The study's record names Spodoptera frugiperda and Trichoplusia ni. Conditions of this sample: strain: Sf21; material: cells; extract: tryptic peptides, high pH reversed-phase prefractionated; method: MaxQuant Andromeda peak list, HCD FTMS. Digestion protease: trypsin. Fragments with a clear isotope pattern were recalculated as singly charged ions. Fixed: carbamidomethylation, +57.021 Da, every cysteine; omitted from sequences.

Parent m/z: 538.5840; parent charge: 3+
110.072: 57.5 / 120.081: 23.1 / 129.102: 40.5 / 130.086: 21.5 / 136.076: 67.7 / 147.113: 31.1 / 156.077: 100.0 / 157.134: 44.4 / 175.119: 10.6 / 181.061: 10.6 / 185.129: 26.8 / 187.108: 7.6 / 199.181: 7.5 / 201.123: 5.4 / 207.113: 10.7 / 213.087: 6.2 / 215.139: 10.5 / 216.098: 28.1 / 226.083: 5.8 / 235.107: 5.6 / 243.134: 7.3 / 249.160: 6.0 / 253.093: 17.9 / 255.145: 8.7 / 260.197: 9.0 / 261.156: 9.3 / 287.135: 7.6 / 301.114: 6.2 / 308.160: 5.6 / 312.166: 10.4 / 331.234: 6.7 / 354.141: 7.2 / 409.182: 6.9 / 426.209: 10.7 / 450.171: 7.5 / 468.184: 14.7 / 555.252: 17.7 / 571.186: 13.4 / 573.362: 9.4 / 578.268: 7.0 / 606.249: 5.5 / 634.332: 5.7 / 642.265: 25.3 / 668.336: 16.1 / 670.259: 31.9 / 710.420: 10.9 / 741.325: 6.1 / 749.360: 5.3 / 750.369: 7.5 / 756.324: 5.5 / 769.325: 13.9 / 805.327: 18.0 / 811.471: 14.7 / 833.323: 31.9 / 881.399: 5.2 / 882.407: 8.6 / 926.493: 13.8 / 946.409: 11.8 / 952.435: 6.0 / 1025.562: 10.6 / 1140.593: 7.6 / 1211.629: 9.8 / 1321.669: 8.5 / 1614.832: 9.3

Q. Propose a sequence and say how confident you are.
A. {"M[Oxidation]NDHGVYLLENGVH": 0.95, "MNDH[Oxidation]GVYLLENGVH": 0.05}
Same sequence; the site is what is uncertain.

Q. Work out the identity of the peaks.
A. 156.077: y1+ | 136.076: imm. Y | 110.072: imm. H | 833.323: b7+ | 670.259: b6+ | 642.265: a6+ | 805.327: a7+ | 555.252: y5+ | 668.336: y6+ | 769.325: b7-CH4SO+ | 946.409: b8+ | 426.209: y4+ | 312.166: y3+ | 255.145: y2+ | 882.407: b8-CH4SO+ | 450.171: b4-CH4SO+ | 409.182: y4-NH3+ | 301.114: int ENG

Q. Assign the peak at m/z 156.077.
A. mz=156.077; ion=y1+; description=the last residue (H), charge 1+